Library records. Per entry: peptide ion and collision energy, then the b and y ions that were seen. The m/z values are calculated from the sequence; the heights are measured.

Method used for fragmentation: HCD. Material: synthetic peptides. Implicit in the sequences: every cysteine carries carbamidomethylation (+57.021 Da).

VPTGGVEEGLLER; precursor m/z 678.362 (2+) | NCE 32
    175.119=140 "y1"
    197.128=220 "b2"
    298.176=70 "b3"
    304.162=50 "y2"
    355.198=40 "b4"
    412.219=130 "b5"
    417.246=60 "y3"
    511.287=30 "b6"
    530.330=30 "y4"
    580.301=40 "y11(2+)"
    587.351=260 "y5"
    628.828=999 "y12(2+)"
    640.330=20 "b7"
    716.394=220 "y6"
    845.436=480 "y7"
    944.505=110 "y8"
    1001.526=170 "y9"
    1058.548=629 "y10"
    1159.595=679 "y11"
    1256.648=80 "y12"

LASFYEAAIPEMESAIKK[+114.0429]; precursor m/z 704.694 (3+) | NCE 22
    185.128=190 "b2"
    261.156=50 "y1"
    272.160=60 "b3"
    389.251=70 "y2"
    419.229=20 "b4"
    460.747=40 "y7(2+)"
    502.335=80 "y3"
    573.372=70 "y4"
    573.795=999 "y9(2+)"
    582.292=30 "b5"
    630.337=90 "y10(2+)"
    660.404=160 "y5"
    665.855=30 "y11(2+)"
    701.374=60 "y12(2+)"
    711.335=30 "b6"
    765.895=70 "y13(2+)"
    782.372=120 "b7"
    789.446=100 "y6"
    847.427=150 "y14(2+)"
    853.409=210 "b8"
    920.487=70 "y7"
    920.961=50 "y15(2+)"
    964.477=250 "y16(2+)"
    966.493=170 "b9"
    999.996=70 "y17(2+)"
    1049.530=30 "y8"
    1146.582=350 "y9"
    1192.589=30 "b11"
    1259.666=20 "y10"

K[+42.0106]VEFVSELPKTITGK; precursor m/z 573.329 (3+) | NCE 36
    147.113=90 "y1"
    204.134=140 "y2"
    270.181=260 "b2"
    305.182=190 "y3"
    372.734=140 "y7(2+)"
    399.224=160 "b3"
    418.266=80 "y4"
    429.276=40 "y8(2+)"
    493.798=30 "y9(2+)"
    519.314=240 "y5"
    537.314=140 "y10(2+)"
    546.292=110 "b4"
    586.848=100 "y11(2+)"
    645.361=30 "b5"
    647.409=110 "y6"
    660.382=60 "y12(2+)"
    724.903=90 "y13(2+)"
    744.461=999 "y7"
    857.545=230 "y8"
    861.435=10 "b7"
    986.588=110 "y9"
    1073.620=500 "y10"
    1172.688=140 "y11"
    1319.757=10 "y12"

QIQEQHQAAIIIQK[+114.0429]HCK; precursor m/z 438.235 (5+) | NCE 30
    147.113=330 "y1"
    242.150=220 "b2"
    307.143=210 "y2"
    407.703=110 "y5(2+)"
    444.202=260 "y3"
    446.717=250 "b7(2+)"
    464.245=999 "y6(2+)"
    482.236=150 "b8(2+)"
    517.754=140 "b9(2+)"
    520.787=819 "y7(2+)"
    577.329=240 "y8(2+)"
    686.340=350 "y4"
    814.399=330 "y5"
    927.483=230 "y6"

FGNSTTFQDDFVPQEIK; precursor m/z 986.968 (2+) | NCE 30
    147.113=40 "y1"
    205.097=50 "b2"
    260.197=50 "y2"
    319.140=70 "b3"
    389.239=80 "y3"
    406.172=40 "b4"
    517.298=30 "y4"
    608.267=20 "b6"
    614.351=999 "y5"
    713.419=60 "y6"
    860.488=40 "y7"
    975.515=40 "y8"
    1090.542=60 "y9"
    1218.600=40 "y10"
    1365.668=50 "y11"
    1466.716=40 "y12"

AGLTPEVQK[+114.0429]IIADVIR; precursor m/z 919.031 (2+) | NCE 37
    129.066=20 "b2"
    175.119=200 "y1"
    242.150=230 "b3"
    288.203=40 "y2"
    343.198=200 "b4"
    387.271=410 "y3"
    502.298=110 "y4"
    573.336=310 "y5"
    585.354=40 "y9(2+)"
    634.888=30 "y10(2+)"
    686.420=490 "y6"
    747.936=220 "y12(2+)"
    799.504=549 "y7"
    1041.641=519 "y8"
    1169.700=569 "y9"
    1268.769=350 "y10"
    1397.811=180 "y11"
    1494.864=999 "y12"
    1595.911=40 "y13"

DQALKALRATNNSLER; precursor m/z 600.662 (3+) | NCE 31
    175.119=200 "y1"
    244.093=809 "b2"
    304.162=10 "y2"
    315.130=609 "b3"
    417.246=20 "y3"
    428.214=50 "b4"
    448.769=30 "b8(2+)"
    484.288=10 "b9(2+)"
    504.278=40 "y4"
    530.778=60 "y9(2+)"
    556.309=270 "b5"
    587.320=200 "y10(2+)"
    618.321=40 "y5"
    622.839=779 "y11(2+)"
    627.346=30 "b6"
    648.855=20 "b12(2+)"
    686.886=929 "y12(2+)"
    692.371=30 "b13(2+)"
    732.363=30 "y6"
    743.428=699 "y13(2+)"
    748.913=30 "b14(2+)"
    778.947=999 "y14(2+)"
    813.434=30 "b15(2+)"
    833.411=20 "y7"
    904.448=30 "y8"

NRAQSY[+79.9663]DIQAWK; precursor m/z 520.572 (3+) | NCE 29
    147.113=999 "y1"
    271.151=100 "b2"
    333.192=460 "y2"
    342.188=330 "b3"
    404.229=579 "y3"
    458.171=230 "b7(2+)"
    470.247=909 "b4"
    532.288=699 "y4"
    545.734=110 "y8(2+)"
    557.279=330 "b5"
    645.372=280 "y5"
    760.399=629 "y6"
    915.336=939 "b7"
    1003.428=120 "y7"
    1028.420=120 "b8"
    1090.460=80 "y8"

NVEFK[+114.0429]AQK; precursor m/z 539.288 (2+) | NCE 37
    147.113=170 "y1"
    214.119=400 "b2"
    275.171=90 "y2"
    343.161=160 "b3"
    346.208=380 "y3"
    588.346=270 "y4"
    735.415=460 "y5"
    864.457=999 "y6"

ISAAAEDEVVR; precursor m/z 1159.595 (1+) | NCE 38
    175.119=999 "y1"
    201.123=180 "b2"
    272.160=210 "b3"
    274.187=180 "y2"
    343.198=200 "b4"
    373.256=360 "y3"
    414.235=80 "b5"
    502.298=969 "y4"
    543.277=40 "b6"
    617.325=280 "y5"
    658.304=100 "b7"
    746.368=30 "y6"
    787.347=60 "b8"
    817.405=40 "y7"
    886.415=10 "b9"
    888.442=40 "y8"
    959.479=40 "y9"
    1046.511=20 "y10"

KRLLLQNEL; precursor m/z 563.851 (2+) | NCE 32
    132.102=180 "y1"
    261.145=50 "y2"
    285.203=110 "b2"
    312.731=40 "b5(2+)"
    375.187=90 "y3"
    376.761=120 "b6(2+)"
    398.287=70 "b3"
    433.782=350 "b7(2+)"
    498.303=799 "b8(2+)"
    503.246=50 "y4"
    511.371=370 "b4"
    624.456=689 "b5"
    752.514=999 "b6"
    866.557=589 "b7"
    995.600=210 "b8"
    998.599=70 "y8"

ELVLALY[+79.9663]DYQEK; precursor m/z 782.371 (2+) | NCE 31
    147.113=270 "y1"
    243.134=759 "b2"
    342.202=500 "b3"
    455.286=100 "b4"
    519.713=160 "y7(2+)"
    567.277=110 "y4"
    682.304=280 "y5"
    925.334=539 "y6"
    1038.418=719 "y7"
    1109.455=999 "y8"
    1321.608=330 "y10"

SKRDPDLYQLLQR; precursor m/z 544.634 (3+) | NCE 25
    175.119=140 "y1"
    208.634=20 "y3(2+)"
    244.135=40 "b4(2+)"
    265.176=50 "y4(2+)"
    303.178=240 "y2"
    329.206=110 "y5(2+)"
    350.175=430 "b6(2+)"
    372.235=10 "b3"
    406.717=460 "b7(2+)"
    410.737=200 "y6(2+)"
    416.262=679 "y3"
    467.279=40 "y7(2+)"
    487.262=659 "b4"
    488.248=849 "b8(2+)"
    529.346=999 "y4"
    552.278=719 "b9(2+)"
    573.319=679 "y9(2+)"
    584.315=10 "b5"
    608.820=410 "b10(2+)"
    657.404=849 "y5"
    665.362=110 "b11(2+)"
    699.342=130 "b6"
    708.883=50 "y11(2+)"
    729.391=50 "b12(2+)"
    812.426=200 "b7"
    820.468=270 "y6"
    933.552=100 "y7"
    975.489=120 "b8"
    1048.579=10 "y8"
    1103.548=20 "b9"